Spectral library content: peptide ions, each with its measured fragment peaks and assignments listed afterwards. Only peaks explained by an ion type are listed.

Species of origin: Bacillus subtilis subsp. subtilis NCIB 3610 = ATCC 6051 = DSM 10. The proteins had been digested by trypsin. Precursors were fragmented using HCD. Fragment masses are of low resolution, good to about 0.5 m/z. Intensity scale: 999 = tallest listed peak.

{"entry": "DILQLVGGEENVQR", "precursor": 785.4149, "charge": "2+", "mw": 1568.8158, "peaks": [[201.14,798,"a2"],[211.13,654,"b2-18"],[229.11,824,"b2"],[314.19,210,"a3"],[342.16,717,"b3"],[494.21,228,"y9(2+)"],[516.20,405,"y4"],[583.27,401,"b5"],[722.42,237,"b7-17"],[774.39,208,"y6"],[776.42,203,"precursor-18(2+)"],[831.41,663,"y7"],[832.21,229,"y7 M+1"],[888.32,999,"y8"]]}
Match confidence: confident, 99%

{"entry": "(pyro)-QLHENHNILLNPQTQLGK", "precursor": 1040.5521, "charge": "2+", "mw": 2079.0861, "peaks": [[204.15,248,"y2"],[299.17,83,"y3-18"],[317.22,320,"y3"],[334.20,76,"a3"],[344.15,75,"b3-18"],[362.16,364,"b3"],[363.25,62,"b3 M+1"],[427.14,131,"y4-18"],[445.35,271,"y4"],[463.14,72,"a4"],[491.15,301,"b4"],[546.27,452,"y5"],[547.22,70,"y5 M+1"],[577.15,88,"a5"],[605.16,392,"b5"],[606.24,51,"b5 M+1"],[655.47,202,"b11(2+)"],[674.28,73,"y6"],[714.19,168,"a6"],[742.20,300,"b6"],[743.22,72,"b6 M+1"],[753.31,124,"y7-18"],[771.31,999,"y7"],[772.38,203,"y7 M+1"],[828.32,83,"a7"],[839.30,91,"b7-17"],[856.26,556,"b7"],[857.34,175,"b7 M+1"],[868.39,76,"y8-17"],[885.36,408,"y8"],[886.46,84,"y8 M+1"],[928.46,60,"y16(2+)"],[941.37,171,"a8"],[969.46,692,"b8"],[970.59,183,"b8 M+1"],[998.50,184,"y9"],[999.61,57,"y9 M+1"],[1065.50,117,"b9-17"],[1082.57,545,"b9"],[1083.58,202,"b9 M+1"],[1167.59,46,"a10"],[1177.49,40,"b10-18"],[1195.56,486,"b10"],[1196.60,222,"b10 M+1"]]}
Match confidence: confident, 99%

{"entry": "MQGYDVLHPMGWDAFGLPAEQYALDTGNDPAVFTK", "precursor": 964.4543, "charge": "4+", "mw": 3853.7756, "peaks": [[248.21,640,"y2"],[260.05,385,"b2"],[317.17,161,"b3"],[395.27,941,"y3"],[396.25,269,"y3 M+1"],[494.24,174,"y4"],[662.28,999,"y6"],[777.34,172,"y7"],[778.31,99,"y7 M+1"],[891.38,220,"y8"],[903.48,340,"b16(2+)"],[944.29,176,"b8"],[948.36,426,"y9"],[949.51,230,"y9 M+1"],[1049.44,380,"y10"],[1050.50,207,"y10 M+1"],[1108.68,93,"b20(2+)"],[1164.51,554,"y11"],[1165.53,401,"y11 M+1"]]}
Match confidence: confident, 99%

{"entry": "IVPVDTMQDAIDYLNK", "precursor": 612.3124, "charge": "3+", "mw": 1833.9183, "peaks": [[213.16,129,"b2"],[243.11,83,"y2-18"],[261.04,81,"y2"],[310.14,40,"b3"],[537.23,54,"y4"],[652.33,161,"y5"],[653.38,47,"y5 M+1"],[763.28,98,"y13(2+)"],[765.35,249,"y6"],[766.37,55,"y6 M+1"],[811.42,999,"y14(2+)"]]}
Match confidence: confident, 98%

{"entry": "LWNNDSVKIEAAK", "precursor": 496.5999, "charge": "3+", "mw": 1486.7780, "peaks": [[289.16,22,"y3"],[300.18,29,"b2"],[418.48,999,"y4"],[531.20,36,"y5"],[537.95,34,"y10(2+)"],[591.23,182,"b10-18(2+)"],[594.95,131,"y11(2+)"],[659.31,44,"y6"],[660.27,14,"y6 M+1"],[688.12,78,"y12(2+)"]]}
Match confidence: confident, 99%